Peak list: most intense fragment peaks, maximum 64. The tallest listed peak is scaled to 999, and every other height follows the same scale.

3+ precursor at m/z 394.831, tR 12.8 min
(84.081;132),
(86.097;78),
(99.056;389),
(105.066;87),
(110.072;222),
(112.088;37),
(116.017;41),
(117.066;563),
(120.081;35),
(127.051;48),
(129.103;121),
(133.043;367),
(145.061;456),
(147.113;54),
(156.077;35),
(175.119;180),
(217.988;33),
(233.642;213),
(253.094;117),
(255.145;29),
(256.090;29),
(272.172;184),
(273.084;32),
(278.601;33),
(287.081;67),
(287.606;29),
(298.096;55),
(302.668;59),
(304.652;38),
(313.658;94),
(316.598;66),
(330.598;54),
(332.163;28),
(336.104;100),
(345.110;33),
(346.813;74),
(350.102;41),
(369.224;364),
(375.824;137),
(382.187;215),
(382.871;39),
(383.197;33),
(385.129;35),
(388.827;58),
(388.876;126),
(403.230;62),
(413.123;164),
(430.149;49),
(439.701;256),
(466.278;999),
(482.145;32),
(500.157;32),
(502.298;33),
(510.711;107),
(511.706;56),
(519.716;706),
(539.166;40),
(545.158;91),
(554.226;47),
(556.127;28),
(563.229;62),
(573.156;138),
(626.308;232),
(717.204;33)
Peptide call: GSC[+57.0215]DHC[+57.0215]PPPR
Assignment confidence: secure
Modifications: carbamidomethylation on C3 and carbamidomethylation on C6; Calculated monoisotopic mass: 1181.4706 Da; Backbone bonds with an ion: 9 of 9; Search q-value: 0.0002; Neutral mass: 1181.471 Da; Order not shown by the fragments: none
Fragment annotation:
(84.081;132) = none,
(86.097;78) = none,
(99.056;389) = none,
(105.066;87) = none,
(110.072;222) = H immonium,
(112.088;37) = R-NH3 immonium,
(116.017;41) = none,
(117.066;563) = a2,
(120.081;35) = none,
(127.051;48) = b2-H2O,
(129.103;121) = none,
(133.043;367) = C(cam) immonium,
(145.061;456) = b2,
(147.113;54) = none,
(156.077;35) = none,
(175.119;180) = y1,
(217.988;33) = none,
(233.642;213) = y4++,
(253.094;117) = DH internal,
(255.145;29) = y2-NH3,
(256.090;29) = none,
(272.172;184) = y2,
(273.084;32) = none,
(278.601;33) = none,
(287.081;67) = b3-H2O,
(287.606;29) = none,
(298.096;55) = HC[+57.0215] internal,
(302.668;59) = none,
(304.652;38) = none,
(313.658;94) = y5++,
(316.598;66) = none,
(330.598;54) = none,
(332.163;28) = none,
(336.104;100) = none,
(345.110;33) = none,
(346.813;74) = y8+++,
(350.102;41) = b6-H2O++,
(369.224;364) = y3,
(375.824;137) = y9+++,
(382.187;215) = y6++,
(382.871;39) = none,
(383.197;33) = none,
(385.129;35) = none,
(388.827;58) = p-H2O+++,
(388.876;126) = none,
(403.230;62) = none,
(413.123;164) = C[+57.0215]DH internal,
(430.149;49) = none,
(439.701;256) = y7++,
(466.278;999) = y4,
(482.145;32) = none,
(500.157;32) = SC[+57.0215]DH internal,
(502.298;33) = none,
(510.711;107) = y8-H2O++,
(511.706;56) = none,
(519.716;706) = y8++,
(539.166;40) = b5-H2O,
(545.158;91) = none,
(554.226;47) = y9-H2O++,
(556.127;28) = none,
(563.229;62) = y9++,
(573.156;138) = C[+57.0215]DHC[+57.0215] internal,
(626.308;232) = y5,
(717.204;33) = b6

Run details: The study's record names Caenorhabditis briggsae and Pristionchus pacificus. Sample details: material: whole animals (gravid adults); genotype: wild type; treatment: IgG control (rabbit IgG); time: adult; extract: immunoprecipitation. The digesting enzyme was trypsin. Note that the data were acquired on Q Exactive Plus with HCD fragmentation.